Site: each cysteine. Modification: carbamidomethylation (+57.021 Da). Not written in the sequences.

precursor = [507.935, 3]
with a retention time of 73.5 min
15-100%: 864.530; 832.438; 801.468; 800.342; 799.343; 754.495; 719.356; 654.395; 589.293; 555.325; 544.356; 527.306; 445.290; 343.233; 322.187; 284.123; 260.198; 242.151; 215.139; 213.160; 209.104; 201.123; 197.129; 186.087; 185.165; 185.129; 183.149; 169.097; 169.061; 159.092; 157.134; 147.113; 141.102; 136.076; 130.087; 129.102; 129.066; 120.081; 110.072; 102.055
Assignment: GQLEDDPIVSAHLK
Est. probability: 0.90
Chemical formula: C66H108N18O23 | Share of listed intensity explained: 37% | Bonds covered: 6 of 13 | Protein match: PCI domain-containing protein (DPMN_065823, A0A9D3YX69) | Position in protein: 427-440 | Residues the ladder does not order: G1-Q2, L3-D6, P7-I8, S10-H12
Ion assignments:
immonium E 102.055
immonium H 110.072
y1-18 129.102
y1-17 130.087
y1 147.113
b2-17 169.061
b2 186.087
y2 260.198
internal AHL 322.187
y5 555.325
y6 654.395
y8 864.530

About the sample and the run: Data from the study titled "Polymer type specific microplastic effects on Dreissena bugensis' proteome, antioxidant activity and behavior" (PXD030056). The sample material stems from Dreissena rostriformis bugensis. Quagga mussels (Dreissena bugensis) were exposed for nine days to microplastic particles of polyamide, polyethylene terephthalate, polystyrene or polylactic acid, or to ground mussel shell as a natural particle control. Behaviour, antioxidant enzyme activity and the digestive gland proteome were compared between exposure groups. The protein sample was treated with trypsin for digestion. Instrument | Q Exactive HF-X.